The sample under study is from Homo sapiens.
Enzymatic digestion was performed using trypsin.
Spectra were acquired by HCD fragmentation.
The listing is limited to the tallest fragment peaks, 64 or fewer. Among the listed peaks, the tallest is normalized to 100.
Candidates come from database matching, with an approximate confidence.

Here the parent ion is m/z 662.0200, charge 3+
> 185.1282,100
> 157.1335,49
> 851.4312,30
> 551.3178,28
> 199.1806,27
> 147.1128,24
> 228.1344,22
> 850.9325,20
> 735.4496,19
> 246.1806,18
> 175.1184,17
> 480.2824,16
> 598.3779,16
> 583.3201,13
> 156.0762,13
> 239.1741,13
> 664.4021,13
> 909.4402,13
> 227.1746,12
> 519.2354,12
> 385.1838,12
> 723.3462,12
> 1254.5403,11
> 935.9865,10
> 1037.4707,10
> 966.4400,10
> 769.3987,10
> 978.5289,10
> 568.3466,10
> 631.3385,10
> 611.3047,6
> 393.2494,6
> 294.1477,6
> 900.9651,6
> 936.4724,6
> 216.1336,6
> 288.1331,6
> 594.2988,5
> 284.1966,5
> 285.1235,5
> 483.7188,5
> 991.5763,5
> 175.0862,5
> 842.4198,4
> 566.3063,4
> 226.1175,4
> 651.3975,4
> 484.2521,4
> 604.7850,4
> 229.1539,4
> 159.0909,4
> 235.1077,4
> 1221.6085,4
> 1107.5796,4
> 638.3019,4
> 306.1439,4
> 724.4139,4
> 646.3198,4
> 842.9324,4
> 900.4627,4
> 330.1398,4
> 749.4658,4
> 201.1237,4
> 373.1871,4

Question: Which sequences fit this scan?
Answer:
* IAVPRNPEENEAIASFVK, 99%

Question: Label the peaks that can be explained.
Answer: 147.11 y1, 157.13 a2, 185.13 b2, 229.15 y2-NH3, 235.11 int. SF, 246.18 y2, 284.20 b3, 288.13 int. ASF-H2O, 306.14 int. ASF, 393.25 y3, 480.28 y4, 551.32 y5, 594.30 int. PRNPE, 651.40 b6, 664.40 y6, 723.35 int. PRNPEE, 842.42 y15-NH3^2, 850.93 y15^2, 851.43 y15^2+i, 900.46 y16^2, 900.97 y16^2+i, 935.99 y17^2, 978.53 y9

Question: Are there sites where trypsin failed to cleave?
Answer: The chain stayed uncut after R5, which makes 1.

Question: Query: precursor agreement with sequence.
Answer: Theoretical m/z = 662.0215, thus error = -2.2 ppm.

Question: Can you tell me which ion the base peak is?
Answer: m/z 185.1282 corresponds to b2, i.e. the first 2 residues (IA), charge 1+.

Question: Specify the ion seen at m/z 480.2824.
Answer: Identity of m/z 480.2824: y4 - the last 4 residues (SFVK), charge 1+.